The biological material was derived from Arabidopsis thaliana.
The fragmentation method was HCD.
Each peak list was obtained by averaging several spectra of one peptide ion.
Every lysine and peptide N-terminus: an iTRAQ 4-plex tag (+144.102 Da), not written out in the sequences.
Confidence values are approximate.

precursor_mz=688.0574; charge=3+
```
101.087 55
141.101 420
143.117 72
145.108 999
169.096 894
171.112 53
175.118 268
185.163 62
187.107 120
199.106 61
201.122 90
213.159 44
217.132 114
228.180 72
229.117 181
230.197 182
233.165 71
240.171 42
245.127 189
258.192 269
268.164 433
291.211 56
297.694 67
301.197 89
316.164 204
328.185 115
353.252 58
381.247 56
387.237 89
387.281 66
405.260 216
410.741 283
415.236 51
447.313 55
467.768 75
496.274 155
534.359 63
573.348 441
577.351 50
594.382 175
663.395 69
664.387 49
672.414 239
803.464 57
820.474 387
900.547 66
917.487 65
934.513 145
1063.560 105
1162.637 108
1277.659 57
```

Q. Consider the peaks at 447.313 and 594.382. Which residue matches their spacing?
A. Peak-to-peak difference 147.069; matches phenylalanine (F), residue mass 147.068.

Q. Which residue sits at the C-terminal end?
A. The residue is arginine (R).

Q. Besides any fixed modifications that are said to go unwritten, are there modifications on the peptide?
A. No reportable modification.

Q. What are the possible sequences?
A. IFPAVLDVENPEFKR
Reliability: confident
Other candidates: nothing close

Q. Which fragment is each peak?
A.
141.101  int. PA-28
143.117  int. AV-28
145.108  tag ion
169.096  int. PA
171.112  int. AV
175.118  y1
185.163  int. VL-28
201.122  int. LD-28
213.159  int. VL
217.132  int. FP-28
229.117  int. LD
230.197  a1
245.127  int. FP
258.192  b1
268.164  int. PAV
297.694  y3^2
316.164  int. FPA
328.185  int. VLD
381.247  int. PAVL
405.260  b2
410.741  y5^2
415.236  int. FPAV
447.313  y2
496.274  int. PAVLD
573.348  b4
577.351  y3-17
594.382  y3
672.414  b5
820.474  y5
917.487  y6-17
934.513  y6
1063.560  y7
1162.637  y8
1277.659  y9

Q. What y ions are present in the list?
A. y1, y2, y3, y5, y6, y7, y8 and y9.